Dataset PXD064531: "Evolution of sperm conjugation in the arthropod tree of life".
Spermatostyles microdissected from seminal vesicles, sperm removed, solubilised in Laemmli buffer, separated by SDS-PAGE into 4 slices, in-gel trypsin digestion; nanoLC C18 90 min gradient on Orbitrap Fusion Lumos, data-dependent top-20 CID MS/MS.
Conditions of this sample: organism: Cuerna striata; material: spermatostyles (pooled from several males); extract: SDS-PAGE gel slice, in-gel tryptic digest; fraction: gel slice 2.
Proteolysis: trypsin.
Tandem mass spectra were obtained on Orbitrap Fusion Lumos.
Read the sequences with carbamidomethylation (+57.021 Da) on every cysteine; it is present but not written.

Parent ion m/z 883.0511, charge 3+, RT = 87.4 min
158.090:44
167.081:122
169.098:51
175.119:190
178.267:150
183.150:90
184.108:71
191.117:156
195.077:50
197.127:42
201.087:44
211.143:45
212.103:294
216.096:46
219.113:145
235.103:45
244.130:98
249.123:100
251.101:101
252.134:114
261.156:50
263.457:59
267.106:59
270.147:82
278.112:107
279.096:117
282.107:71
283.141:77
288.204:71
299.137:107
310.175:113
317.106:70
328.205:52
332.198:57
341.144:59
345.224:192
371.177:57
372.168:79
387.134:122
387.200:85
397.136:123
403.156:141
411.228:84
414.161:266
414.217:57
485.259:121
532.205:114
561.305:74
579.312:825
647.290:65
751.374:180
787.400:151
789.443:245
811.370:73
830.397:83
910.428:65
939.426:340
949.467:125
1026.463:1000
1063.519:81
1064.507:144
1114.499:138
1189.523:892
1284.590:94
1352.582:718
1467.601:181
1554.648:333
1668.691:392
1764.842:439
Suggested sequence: AFIEEQM[Oxidation]YDYNYDCPLPATYK
Certainty: 0.90
Modifications: oxidation on M7
Mass error: +0.8 ppm
Share of listed intensity explained: 18%
Backbone bonds with an ion: 8 of 20
Protein match: Malic enzyme (g.35329, A0A1B6FNU9)
Precursor neutral mass: 2646.131 Da
Order not shown by the fragments: A1-F2, E4-Y12, P15-L16, P17-A18, Y20-K21
Peaks accounted for: 310.175 -> y2 | 411.228 -> y3 | 579.312 -> y5 | 789.443 -> y7 | 949.467 -> y8 | 1064.507 -> y9 | 219.113 -> b2 | 332.198 -> b3 | 561.305 -> y5-H2O | 191.117 -> a2